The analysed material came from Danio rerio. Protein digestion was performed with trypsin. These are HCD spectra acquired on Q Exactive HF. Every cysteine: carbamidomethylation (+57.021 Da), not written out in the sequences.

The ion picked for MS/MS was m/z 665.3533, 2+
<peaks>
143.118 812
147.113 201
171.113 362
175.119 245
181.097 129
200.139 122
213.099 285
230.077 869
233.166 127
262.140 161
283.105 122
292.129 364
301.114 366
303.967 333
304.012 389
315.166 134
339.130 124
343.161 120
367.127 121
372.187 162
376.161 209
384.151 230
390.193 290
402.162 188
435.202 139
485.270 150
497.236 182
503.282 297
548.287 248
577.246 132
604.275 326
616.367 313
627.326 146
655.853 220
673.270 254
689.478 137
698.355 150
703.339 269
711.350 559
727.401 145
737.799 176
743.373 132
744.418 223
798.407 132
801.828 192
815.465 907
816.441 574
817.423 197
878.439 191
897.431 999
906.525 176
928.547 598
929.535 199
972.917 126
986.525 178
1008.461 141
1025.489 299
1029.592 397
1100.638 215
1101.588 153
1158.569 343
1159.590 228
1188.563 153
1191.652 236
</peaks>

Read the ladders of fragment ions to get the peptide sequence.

Precursor (2+) at m/z 665.3533: neutral mass 1328.692 Da.

The y series is read from the C-terminus and starts from water plus a proton (19.018):
y1 147.113: +128.095 = K
y2 262.140: +115.027 = D
y4 503.282: +241.142 = possibly L/I + Q
y5 616.367: +113.085 = L/I
y6 744.418: +128.051 = Q
y7 815.465: +71.047 = A
y8 928.547: +113.082 = L/I
y9 1029.592: +101.045 = T
y10 1100.638: +71.046 = A
Spacing between the final y ion and MH+: 229.06 = possibly D + N

b series (read from the N-terminus; start 1.007, a proton):
b2 230.077: +229.070 = possibly D + N
b3 301.114: +71.037 = A
b4 402.162: +101.048 = T

What the steps support is {229.070}ATLAQL{241.142}DK; they leave the rest open. L stands for leucine or isoleucine, which have the same mass.

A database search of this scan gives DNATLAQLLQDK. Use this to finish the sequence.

- DN: calculated 229.070, observed 229.070
- LQ: calculated 241.143, observed 241.142
The peptide's calculated mass is 1328.694 Da.

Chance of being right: 99%
Peak assignments:
147.113 → y1+
230.077 → b2+
262.140 → y2+
283.105 → b3-H2O+
301.114 → b3+
372.187 → y3-H2O+
384.151 → b4-H2O+
402.162 → b4+
485.270 → y4-H2O+
497.236 → b5-H2O+
503.282 → y4+
616.367 → y5+
727.401 → y6-NH3+
744.418 → y6+
815.465 → y7+
928.547 → y8+
1029.592 → y9+
1100.638 → y10+